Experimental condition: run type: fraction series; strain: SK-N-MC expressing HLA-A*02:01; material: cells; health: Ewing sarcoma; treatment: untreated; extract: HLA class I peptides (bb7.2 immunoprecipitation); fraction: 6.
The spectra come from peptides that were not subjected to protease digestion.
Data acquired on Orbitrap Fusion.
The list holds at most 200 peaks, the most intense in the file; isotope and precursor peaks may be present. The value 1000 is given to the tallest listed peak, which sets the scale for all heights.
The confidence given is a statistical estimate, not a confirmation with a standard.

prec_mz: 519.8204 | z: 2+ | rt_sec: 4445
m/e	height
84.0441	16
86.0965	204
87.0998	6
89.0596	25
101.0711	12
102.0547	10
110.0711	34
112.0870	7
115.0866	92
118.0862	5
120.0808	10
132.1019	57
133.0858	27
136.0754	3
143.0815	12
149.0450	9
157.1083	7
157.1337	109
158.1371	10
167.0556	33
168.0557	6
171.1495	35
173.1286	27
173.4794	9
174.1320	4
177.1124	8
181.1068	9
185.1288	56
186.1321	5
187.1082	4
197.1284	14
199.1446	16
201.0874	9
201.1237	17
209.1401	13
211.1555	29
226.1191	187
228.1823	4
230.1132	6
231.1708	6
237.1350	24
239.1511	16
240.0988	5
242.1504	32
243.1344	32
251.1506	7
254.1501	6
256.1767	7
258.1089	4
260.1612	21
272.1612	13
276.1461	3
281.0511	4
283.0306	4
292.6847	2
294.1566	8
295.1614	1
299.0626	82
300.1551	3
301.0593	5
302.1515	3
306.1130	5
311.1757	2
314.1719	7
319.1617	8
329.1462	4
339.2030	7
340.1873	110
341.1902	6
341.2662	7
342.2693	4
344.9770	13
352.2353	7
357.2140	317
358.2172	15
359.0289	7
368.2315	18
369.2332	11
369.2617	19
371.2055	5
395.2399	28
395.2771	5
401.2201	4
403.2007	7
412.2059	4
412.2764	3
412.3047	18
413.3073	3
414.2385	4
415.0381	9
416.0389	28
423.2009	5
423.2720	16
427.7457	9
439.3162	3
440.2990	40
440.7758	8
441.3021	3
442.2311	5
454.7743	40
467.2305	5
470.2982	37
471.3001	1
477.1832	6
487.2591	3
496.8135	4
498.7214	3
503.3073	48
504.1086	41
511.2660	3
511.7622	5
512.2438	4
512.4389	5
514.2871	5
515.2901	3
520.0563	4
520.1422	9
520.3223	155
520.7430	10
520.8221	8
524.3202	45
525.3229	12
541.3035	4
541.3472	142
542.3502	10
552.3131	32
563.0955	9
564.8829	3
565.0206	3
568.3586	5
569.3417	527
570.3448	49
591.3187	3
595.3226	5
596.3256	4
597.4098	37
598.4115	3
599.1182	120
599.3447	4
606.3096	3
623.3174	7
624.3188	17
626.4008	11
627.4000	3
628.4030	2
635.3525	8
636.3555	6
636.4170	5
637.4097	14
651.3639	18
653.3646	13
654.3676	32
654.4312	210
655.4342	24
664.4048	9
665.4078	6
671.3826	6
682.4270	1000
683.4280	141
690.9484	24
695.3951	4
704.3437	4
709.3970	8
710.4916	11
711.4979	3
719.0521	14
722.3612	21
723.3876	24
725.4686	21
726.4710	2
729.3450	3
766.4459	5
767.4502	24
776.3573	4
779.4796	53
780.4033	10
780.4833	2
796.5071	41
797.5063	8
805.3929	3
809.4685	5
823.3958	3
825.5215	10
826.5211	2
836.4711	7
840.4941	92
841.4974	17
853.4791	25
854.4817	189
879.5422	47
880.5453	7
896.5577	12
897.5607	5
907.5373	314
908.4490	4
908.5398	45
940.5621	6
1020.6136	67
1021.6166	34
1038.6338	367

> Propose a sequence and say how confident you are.
  VVDVRIPQL - 98%

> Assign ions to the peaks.
imm Q-17: 84.0441
imm L/I: 86.0965
imm L/I 13C: 87.0998
imm Q: 101.0711
imm R-17: 112.0870
y1: 132.1019
a2: 171.1495
b2: 199.1446
PQ internal: 226.1191
VR-28 internal: 228.1823
y2-18: 242.1504
y2-17: 243.1344
VR internal: 256.1767
y2: 260.1612
b3: 314.1719
y3-18: 339.2030
y3-17: 340.1873
y3-17 13C: 341.1902
y3: 357.2140
y3 13C: 358.2172
VRI internal: 369.2617
DVR internal: 371.2055
y4: 470.2982
y4 13C: 471.3001
a5: 541.3472
a5 13C: 542.3502
b5-17: 552.3131
b5: 569.3417
b5 13C: 570.3448
y5: 626.4008
y5 13C: 627.4000
y5 13C2: 628.4030
a6: 654.4312
a6 13C: 655.4342
b6: 682.4270
b6 13C: 683.4280
y6: 725.4686
y6 13C: 726.4710
b7: 779.4796
b7 13C: 780.4833
y7: 840.4941
y7 13C: 841.4974
a8: 879.5422
a8 13C: 880.5453
b8: 907.5373
b8 13C: 908.5398
precursor: 1038.6338
Apparently also in the isolation window: AISLEGVHVI, charge 2, m/z 519.30; its peaks: b2 185.1288, y2 231.1708, b3 272.1612, y3 368.2315, b5 514.2871, y5 524.3202, y6 653.3646, y7 766.4459, y8 853.4791